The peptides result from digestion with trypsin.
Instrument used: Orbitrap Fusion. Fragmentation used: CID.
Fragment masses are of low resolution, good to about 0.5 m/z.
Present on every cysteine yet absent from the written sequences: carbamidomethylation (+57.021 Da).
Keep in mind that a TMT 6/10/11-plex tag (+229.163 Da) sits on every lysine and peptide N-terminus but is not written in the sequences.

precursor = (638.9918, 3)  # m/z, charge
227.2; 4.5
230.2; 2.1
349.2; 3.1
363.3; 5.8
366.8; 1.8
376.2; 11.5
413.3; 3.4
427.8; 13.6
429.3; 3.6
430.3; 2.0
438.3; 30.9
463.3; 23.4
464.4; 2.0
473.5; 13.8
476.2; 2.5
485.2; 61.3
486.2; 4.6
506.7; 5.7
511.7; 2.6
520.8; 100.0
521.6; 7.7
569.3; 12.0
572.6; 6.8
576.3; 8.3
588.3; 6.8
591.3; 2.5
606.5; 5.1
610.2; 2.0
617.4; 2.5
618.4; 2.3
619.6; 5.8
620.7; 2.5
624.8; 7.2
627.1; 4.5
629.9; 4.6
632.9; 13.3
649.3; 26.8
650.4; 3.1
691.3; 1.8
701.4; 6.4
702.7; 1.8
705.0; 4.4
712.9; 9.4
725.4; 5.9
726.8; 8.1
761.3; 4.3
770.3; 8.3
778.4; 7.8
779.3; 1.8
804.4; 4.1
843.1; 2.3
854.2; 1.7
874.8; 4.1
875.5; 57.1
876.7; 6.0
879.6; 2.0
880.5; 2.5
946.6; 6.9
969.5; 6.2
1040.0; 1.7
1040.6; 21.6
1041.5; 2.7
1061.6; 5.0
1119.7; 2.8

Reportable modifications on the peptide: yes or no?
No modifications to list.

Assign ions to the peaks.
y(1) 376.2; b(6)^2+ 427.8; y(5)^2+ 438.3; y(2) 463.3; y(2) iso1 464.4; a(3) or y(6)^2+ 473.5; b(7)^2+ 485.2; b(8)^2+ 520.8; b(9)^2+ 569.3; b(4) 588.3; p-H2O^3+ 632.9; y(3) 649.3; y(3) iso1 650.4; b(5) 725.4; b(11)^2+ 726.8; b(12)^2+ 770.3; y(4) 778.4; y(4) iso1 779.3; y(5) 875.5; y(5) iso1 876.7; y(6) 946.6; b(7) 969.5; b(8) 1040.6; b(8) iso1 1041.5; y(7) 1061.6

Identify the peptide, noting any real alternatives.
1) AEASHEDAPEWSK [0.99]

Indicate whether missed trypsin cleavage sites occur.
No site was missed.

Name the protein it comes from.
Calcium/proton exchanger (PAPYR_4521, A0ABQ8UKY3), residues 830 to 842.

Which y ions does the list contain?
y1, y2, y3, y4, y5, y6 and y7.